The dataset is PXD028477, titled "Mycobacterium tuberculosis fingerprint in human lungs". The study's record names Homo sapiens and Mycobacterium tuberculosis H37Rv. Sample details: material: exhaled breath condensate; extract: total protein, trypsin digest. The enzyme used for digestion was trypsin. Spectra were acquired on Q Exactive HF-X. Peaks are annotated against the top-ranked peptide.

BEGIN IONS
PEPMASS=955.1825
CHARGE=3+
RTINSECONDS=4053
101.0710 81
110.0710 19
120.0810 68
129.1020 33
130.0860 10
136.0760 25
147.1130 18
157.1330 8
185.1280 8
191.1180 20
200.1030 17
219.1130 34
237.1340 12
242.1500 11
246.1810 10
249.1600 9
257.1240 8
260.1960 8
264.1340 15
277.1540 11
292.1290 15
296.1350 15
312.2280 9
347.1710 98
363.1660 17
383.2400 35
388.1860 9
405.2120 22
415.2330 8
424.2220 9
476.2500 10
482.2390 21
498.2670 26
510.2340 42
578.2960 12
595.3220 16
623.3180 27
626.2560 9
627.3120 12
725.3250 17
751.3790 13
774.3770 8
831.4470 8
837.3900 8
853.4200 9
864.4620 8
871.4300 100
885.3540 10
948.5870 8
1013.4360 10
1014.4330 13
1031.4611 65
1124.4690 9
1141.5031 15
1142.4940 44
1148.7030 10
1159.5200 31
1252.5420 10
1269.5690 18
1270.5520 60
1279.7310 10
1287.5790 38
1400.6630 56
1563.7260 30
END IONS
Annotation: 101.0710 is imm(Q) | 110.0710 is imm(H) | 120.0810 is imm(F) | 129.1020 is y(1)-H2O | 130.0860 is y(1)-NH3 | 136.0760 is imm(Y) | 147.1130 is y(1) | 260.1960 is y(2) | 296.1350 is b(3) | 476.2500 is b(10)^2 | 482.2390 is a(5) | 510.2340 is b(5) | 595.3220 is a(6) | 623.3180 is b(6) | 864.4620 is b(9) | 948.5870 is y(7) | 1148.7030 is y(9)
What it could be:
1) GTHVDLGLASANVDFAFSLYK[Carbamidomethyl]QLVLK [doubtful]
Measured neutral mass: 2862.526 Da